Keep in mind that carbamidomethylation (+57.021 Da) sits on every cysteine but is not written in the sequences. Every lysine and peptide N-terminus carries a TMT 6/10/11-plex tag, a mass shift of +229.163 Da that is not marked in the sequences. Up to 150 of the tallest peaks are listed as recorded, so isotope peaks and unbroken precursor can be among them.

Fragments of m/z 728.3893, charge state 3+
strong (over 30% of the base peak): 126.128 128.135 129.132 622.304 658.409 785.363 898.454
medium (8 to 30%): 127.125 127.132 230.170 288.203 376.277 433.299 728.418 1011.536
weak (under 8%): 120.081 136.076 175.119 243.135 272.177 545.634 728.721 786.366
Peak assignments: y1 +K (376.28); y2 +G (433.30); y4 +PQ (658.41); b3 +NYD (622.30); b4 +Y (785.36); b5 +I (898.45); b6 +I (1011.54); internal IE (243.14); imm Y (136.08); whole tag (230.17); reporter (126.13); reporter (127.13); reporter (127.13); reporter (128.14); reporter (129.13); b4 iso1 (786.37)
Sequences that fit:
1. NYDYIIETGQVPQGK, probability 90%
PTMs: only the fixed ones
Calculated mass: 2182.1676 Da
Precursor mass error: -9.8 ppm
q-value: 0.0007
From protein: Glycine N-methyltransferase (gnmt, Q6P607)
Protein positions: 178-192
Protein's organism: Danio rerio
Residues whose order the peaks leave open: N1-D3, E7-V11, P12-Q13

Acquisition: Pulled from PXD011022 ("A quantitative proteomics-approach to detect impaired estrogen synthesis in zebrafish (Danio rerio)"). organism=Danio rerio. Recorded for this sample: material: liver; time: 21 days exposure. Protease: trypsin. These spectra were measured on Q Exactive.